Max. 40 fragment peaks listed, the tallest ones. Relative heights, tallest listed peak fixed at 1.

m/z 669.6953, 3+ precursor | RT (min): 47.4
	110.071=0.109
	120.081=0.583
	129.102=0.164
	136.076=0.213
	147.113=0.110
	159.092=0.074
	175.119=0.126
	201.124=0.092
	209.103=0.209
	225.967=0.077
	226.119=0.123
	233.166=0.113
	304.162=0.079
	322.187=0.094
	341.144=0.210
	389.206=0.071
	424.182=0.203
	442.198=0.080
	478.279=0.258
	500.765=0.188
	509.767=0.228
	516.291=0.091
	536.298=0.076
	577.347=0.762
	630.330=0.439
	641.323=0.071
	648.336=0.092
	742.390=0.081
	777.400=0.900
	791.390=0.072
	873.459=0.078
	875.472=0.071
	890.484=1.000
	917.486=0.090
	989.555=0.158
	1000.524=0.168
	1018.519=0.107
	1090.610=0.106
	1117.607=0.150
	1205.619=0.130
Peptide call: AHIGVVPQDTVLFNNNIR
Posterior probability: 99%
Alternatives: -
Elemental formula: C89H143N27O26; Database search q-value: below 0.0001
Peak identities: 175.119 y1+, 516.291 y4+, 630.330 y5+, 777.400 y6+, 389.206 y6++, 890.484 y7+, 989.555 y8+, 1090.610 y9+, 1205.619 y10+, 209.103 b2+, 322.187 b3+, 478.279 b5+, 577.347 b6+, 917.486 b9+, 509.767 b10++, 1117.607 b11+, 873.459 y7-NH3+, 1000.524 b10-H2O+, 500.765 b10-H2O++, 201.124 int TV, 226.119 int PQ, 341.144 int PQD, 110.071 imm. H, 120.081 imm. F

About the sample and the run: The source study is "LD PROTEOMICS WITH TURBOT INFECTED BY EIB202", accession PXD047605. The sample was obtained from Scophthalmus maximus. The sample: material: liver lipid droplets; time: 48 hours post-injection; treatment: PBS injection (control). Digestion: trypsin. The fragmentation method was HCD, and the measurements were made on Q Exactive HF.